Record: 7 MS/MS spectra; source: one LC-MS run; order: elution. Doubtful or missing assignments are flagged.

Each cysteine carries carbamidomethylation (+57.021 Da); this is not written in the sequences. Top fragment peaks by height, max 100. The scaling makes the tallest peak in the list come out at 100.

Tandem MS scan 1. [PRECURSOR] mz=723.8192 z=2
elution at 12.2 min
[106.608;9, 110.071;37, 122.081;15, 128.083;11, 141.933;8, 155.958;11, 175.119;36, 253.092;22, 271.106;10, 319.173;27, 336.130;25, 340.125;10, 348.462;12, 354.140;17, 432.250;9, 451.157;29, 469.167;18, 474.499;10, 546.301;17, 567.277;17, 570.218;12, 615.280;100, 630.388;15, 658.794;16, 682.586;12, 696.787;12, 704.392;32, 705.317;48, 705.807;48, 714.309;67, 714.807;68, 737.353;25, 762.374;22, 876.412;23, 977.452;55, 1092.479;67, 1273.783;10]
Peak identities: Imm-H (110.071); y1+ (175.119); internal HD (253.092); y3+ (319.173); b3-H2O+ (336.130); internal SHD (340.125); b3+ (354.140); y4+ (432.250); b4-H2O+ (451.157); b4+ (469.167); y5+ (546.301); b5+ (570.218); y11++ (615.280); y12++ (658.794); prec-H2O++ (714.309); prec-NH3++ (714.807); y7+ (762.374); y8+ (876.412); y9+ (977.452); y10+ (1092.479)
Matches:
1. ESHDTNSENLSGR picked at isotope +1 | 99%
Modified residues: none
Formula: C55H88N20O26
Calculated mass: 1444.6179 Da
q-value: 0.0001
Stretches of unproven order: S7-E8, S11-G12

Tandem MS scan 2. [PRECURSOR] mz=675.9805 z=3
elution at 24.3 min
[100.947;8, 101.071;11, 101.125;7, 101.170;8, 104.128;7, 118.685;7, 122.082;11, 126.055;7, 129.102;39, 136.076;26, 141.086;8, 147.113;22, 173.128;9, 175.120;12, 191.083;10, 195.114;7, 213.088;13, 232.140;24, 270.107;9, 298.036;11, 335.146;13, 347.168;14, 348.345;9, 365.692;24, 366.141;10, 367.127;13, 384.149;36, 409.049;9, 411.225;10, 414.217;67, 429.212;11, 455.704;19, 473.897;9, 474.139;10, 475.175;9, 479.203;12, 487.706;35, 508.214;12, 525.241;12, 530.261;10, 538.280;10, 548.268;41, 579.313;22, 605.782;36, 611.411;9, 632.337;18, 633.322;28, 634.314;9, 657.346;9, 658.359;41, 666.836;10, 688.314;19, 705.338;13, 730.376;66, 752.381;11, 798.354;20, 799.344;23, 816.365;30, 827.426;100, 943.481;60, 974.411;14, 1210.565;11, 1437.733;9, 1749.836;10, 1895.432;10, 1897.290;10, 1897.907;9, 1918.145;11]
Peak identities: a1+ (101.071); y1-H2O+ (129.102); Imm-Y (136.076); y1+ (147.113); internal PP (195.114); internal PN(+0.98) (213.088); internal PN(+0.98)G (270.107); b3-H2O+ (335.146); y7++ (365.692); internal PN(+0.98)GN (384.149); y8++ (414.217); b5-NH3+ (508.214); b5+ (525.241); y12++ (605.782); y6+ (633.322); b6+ (688.314); y7+ (730.376); b7-H2O+ (798.354); b7-NH3+ (799.344); b7+ (816.365); y8+ (827.426); y12+ (1210.565)
Matches:
1. QSHTAYQPN(+0.98)GNPPPSSTNK | 70%
2. QSHTAYQPNGN(+0.98)PPPSSTNK | 20%

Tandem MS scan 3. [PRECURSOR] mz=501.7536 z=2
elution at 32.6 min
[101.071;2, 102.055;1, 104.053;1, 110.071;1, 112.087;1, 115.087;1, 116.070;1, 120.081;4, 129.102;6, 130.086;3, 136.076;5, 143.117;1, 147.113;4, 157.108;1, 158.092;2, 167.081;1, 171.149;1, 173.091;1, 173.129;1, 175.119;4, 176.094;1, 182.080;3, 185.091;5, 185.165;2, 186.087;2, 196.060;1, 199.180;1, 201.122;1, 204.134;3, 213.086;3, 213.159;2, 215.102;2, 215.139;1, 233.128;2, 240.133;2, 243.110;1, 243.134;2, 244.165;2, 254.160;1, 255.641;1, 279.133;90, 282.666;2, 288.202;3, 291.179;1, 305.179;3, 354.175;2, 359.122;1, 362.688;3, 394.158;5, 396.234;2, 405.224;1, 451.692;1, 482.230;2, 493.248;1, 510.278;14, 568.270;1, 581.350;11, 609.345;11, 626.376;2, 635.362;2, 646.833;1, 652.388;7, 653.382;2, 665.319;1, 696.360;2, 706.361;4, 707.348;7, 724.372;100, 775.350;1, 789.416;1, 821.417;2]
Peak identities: Imm-R-NH3 (112.087); Imm-Y (136.076); internal AN-CO (158.092); y1+ (182.080); internal DP-CO (185.091); internal AN (186.087); internal DP (213.086); internal VD (215.102); internal PAA (240.133); b2+ (254.160); b5++ (255.641); y2+ (279.133); b6++ (305.179); b7-NH3++ (354.175); b7++ (362.688); y3+ (394.158); b4+ (396.234); b5+ (510.278); internal PAANVD (568.270); a6+ (581.350); b6+ (609.345); b7-H2O+ (706.361); b7-NH3+ (707.348); b7+ (724.372); b8+ (821.417)
Matches:
1. RPAANVDPY | 99%
Modified residues: none
Formula: C44H67N13O14
Calculated mass: 1001.4930 Da
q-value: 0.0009
Specificity: one end was not made by the enzyme
Stretches of unproven order: R1-P2

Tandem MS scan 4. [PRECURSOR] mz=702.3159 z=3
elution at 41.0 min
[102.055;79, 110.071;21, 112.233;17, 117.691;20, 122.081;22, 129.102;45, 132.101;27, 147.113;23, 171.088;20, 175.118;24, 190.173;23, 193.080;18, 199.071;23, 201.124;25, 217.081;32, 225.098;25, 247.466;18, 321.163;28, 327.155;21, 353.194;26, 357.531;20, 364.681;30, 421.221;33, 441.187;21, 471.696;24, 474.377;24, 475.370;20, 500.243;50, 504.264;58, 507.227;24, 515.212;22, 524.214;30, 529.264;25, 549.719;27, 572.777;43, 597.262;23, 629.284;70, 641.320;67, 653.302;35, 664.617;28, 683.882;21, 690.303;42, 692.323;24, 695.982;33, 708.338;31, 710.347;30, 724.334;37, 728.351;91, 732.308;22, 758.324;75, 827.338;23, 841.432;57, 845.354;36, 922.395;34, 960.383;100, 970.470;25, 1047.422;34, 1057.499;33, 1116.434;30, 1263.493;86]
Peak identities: Imm-E (102.055); Imm-H (110.071); y1+ (132.101); internal ES-H2O (199.071); internal IS (201.124); internal ES (217.081); internal SH (225.098); y5++ (321.163); y6++ (364.681); y7++ (421.221); b8-H2O++ (471.696); b4+ (500.243); y4+ (504.264); b9-H2O++ (515.212); b9++ (524.214); y9++ (529.264); y10++ (572.777); b5+ (629.284); y5+ (641.320); prec-H2O+++ (695.982); y6-H2O+ (710.347); y6+ (728.351); b13++ (732.308); b6+ (758.324); b7-H2O+ (827.338); y7+ (841.432); b7+ (845.354); b16++ (922.395); b8+ (960.383); y8+ (970.470); b9+ (1047.422); y9+ (1057.499); b10-H2O+ (1116.434); b11+ (1263.493)
Matches:
1. DREVEESDSSEISHKDEL picked at isotope +1 | 99%
Modified residues: none
Formula: C84H134N24O39
Calculated mass: 2102.9240 Da
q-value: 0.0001
Stretches of unproven order: D1-V4, K15-D16

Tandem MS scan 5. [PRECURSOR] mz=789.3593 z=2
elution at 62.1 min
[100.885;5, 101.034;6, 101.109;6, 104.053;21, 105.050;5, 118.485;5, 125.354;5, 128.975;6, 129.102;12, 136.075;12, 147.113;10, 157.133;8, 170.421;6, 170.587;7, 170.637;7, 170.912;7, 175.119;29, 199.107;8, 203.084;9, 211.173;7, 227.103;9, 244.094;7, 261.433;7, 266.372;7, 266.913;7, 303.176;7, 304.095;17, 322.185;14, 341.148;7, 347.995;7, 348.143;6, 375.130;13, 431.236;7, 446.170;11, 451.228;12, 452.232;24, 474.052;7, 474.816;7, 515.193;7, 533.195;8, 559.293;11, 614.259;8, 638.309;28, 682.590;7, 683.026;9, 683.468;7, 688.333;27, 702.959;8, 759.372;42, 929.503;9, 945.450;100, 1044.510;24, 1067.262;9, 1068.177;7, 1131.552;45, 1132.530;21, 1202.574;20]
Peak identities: Imm-M (104.053); y1+ (175.119); internal MA (203.084); y2+ (303.176); b3+ (304.095); b4+ (375.130); y3+ (431.236); b5+ (446.170); b6-H2O+ (515.193); b6+ (533.195); y4+ (559.293); b7-H2O+ (614.259); y5+ (688.333); y6+ (759.372); y7+ (945.450); y8+ (1044.510); y9+ (1131.552); y10+ (1202.574)
Matches:
1. GDMAASVWAEQQQR picked at isotope +1 | 90%
Modified residues: none
Formula: C65H101N21O23S
Calculated mass: 1575.7100 Da
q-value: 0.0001
Stretches of unproven order: G1-M3

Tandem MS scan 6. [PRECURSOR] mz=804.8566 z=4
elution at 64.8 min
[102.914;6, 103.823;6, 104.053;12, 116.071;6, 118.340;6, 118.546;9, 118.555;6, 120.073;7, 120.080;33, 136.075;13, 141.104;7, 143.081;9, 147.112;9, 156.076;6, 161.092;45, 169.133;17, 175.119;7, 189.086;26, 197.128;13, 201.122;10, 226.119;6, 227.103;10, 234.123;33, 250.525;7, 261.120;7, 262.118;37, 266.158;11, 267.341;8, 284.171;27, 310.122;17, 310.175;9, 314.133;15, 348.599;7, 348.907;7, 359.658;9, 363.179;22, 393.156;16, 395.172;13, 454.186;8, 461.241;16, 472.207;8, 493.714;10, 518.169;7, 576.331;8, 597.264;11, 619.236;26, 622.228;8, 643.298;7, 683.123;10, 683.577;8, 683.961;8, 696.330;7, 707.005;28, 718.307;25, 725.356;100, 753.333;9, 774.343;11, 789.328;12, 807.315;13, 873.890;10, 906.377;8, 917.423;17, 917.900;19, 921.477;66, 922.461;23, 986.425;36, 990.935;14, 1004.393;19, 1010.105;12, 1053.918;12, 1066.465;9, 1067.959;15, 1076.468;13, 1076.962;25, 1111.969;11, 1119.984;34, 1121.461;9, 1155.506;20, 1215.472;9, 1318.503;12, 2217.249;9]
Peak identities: Imm-M (104.053); Imm-F (120.080); y1+ (147.112); a2+ (161.092); internal VP-CO (169.133); b2+ (189.086); internal VP (197.128); internal PQ (226.119); internal PE (227.103); internal NF-CO (234.123); internal NF (262.118); y2-H2O+ (266.158); y2+ (284.171); internal SPE (314.133); y6++ (363.179); y8++ (461.241); internal PESSAM(+15.99) (619.236); y6+ (725.356); b8+ (807.315); y15++ (873.890); b9+ (906.377); y16++ (917.423); y8+ (921.477); y17++ (990.935); y19-NH3++ (1067.959); y19++ (1076.468); y19++ isotope (1076.962); y20++ (1119.984); b12+ (1121.461); y21++ (1155.506)
Matches:
1. TSPESSAM(+15.99)VASGNFSMDNHNDVPVPQTDHK picked at isotope +1 | 85%
Modified residues: oxidation on M8
Formula: C132H203N39O51S2
Calculated mass: 3214.3932 Da
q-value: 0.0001
Stretches of unproven order: T1-S2, P3-M8, M16-V22, P23-V24, P25-D28

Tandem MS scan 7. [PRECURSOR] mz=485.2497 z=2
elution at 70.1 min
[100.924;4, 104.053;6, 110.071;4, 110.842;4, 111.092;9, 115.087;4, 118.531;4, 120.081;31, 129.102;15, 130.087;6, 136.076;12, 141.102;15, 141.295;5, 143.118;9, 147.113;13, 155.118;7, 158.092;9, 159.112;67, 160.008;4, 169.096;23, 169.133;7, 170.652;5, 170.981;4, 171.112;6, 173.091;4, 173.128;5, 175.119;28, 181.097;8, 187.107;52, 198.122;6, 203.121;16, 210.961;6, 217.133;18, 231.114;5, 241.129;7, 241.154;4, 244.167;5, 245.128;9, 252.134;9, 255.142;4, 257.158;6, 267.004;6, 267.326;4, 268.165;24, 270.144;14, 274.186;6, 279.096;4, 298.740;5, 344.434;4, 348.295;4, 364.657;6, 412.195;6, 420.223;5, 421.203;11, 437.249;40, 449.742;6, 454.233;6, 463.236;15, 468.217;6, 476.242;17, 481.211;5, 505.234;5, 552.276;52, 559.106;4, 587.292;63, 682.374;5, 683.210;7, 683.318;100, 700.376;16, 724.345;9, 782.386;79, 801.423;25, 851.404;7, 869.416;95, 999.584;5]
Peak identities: Imm-M (104.053); Imm-Y (136.076); y1-NH3+ (158.092); a2+ (159.112); b2-H2O+ (169.096); y1+ (175.119); b2+ (187.107); internal VM-CO (203.121); internal VM (231.114); y2-NH3+ (257.158); b3-H2O+ (268.165); y2+ (274.186); internal DY (279.096); y3-NH3+ (420.223); y3+ (437.249); y4+ (552.276); y5+ (683.318); y6+ (782.386); y7-H2O+ (851.404); y7+ (869.416)
Matches:
1. VSVMDYVR picked at isotope +1 | 99%
Modified residues: none
Formula: C42H69N11O13S
Calculated mass: 967.4797 Da
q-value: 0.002
Stretches of unproven order: none

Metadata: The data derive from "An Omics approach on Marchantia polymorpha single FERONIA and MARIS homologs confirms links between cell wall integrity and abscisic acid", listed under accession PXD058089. The specimen is from Marchantia polymorpha. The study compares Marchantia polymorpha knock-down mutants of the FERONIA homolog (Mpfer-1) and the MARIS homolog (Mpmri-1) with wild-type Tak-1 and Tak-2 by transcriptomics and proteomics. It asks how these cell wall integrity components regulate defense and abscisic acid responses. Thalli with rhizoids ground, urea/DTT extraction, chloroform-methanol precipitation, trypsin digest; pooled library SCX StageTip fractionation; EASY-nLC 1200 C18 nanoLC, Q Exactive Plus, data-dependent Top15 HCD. Digestion was done with trypsin. The mass spectrometer used was Q Exactive Plus, with HCD as the fragmentation method.